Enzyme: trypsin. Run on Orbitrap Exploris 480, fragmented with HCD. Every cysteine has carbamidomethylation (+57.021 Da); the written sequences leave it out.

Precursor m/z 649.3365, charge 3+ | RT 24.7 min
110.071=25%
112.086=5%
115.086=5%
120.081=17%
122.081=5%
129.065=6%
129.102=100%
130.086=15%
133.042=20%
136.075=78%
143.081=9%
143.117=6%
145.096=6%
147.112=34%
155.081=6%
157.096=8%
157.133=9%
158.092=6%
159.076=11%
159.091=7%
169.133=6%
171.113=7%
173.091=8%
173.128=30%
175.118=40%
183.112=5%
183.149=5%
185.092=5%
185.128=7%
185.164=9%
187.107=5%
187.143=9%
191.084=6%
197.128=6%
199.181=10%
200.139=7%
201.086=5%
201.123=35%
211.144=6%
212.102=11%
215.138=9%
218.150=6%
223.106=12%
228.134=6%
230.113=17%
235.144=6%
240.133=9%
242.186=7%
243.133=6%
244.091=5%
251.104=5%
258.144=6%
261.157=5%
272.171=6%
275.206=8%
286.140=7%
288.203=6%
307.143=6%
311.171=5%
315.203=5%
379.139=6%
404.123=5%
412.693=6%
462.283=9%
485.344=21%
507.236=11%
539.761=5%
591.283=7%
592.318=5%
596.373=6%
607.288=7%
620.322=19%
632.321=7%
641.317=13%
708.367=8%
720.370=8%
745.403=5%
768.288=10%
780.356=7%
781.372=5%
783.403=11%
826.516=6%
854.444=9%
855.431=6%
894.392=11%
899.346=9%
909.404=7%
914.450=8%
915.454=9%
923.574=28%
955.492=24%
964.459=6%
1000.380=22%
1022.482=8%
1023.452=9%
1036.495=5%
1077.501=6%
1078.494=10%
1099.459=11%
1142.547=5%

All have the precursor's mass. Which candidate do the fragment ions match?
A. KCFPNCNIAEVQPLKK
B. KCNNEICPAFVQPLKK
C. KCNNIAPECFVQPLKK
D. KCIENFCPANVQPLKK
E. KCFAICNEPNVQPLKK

Option E, KCFAICNEPNVQPLKK.

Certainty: 0.99
Ions assigned:
- y1 +K, 147.112
- y2 +K, 275.206
- y4 +PL, 485.344
- y7 +NVQ, 826.516
- y8 +P, 923.574
- y8(2+), 462.283
- b4, 507.236
- b5 +I, 620.322
- b6 +C, 780.356
- b7 +N, 894.392
- b8 +E, 1023.452
- y1-H2O, 129.102
- y1-NH3, 130.086
- y5-NH3, 596.373
- F immonium, 120.081
- C(cam) immonium, 133.042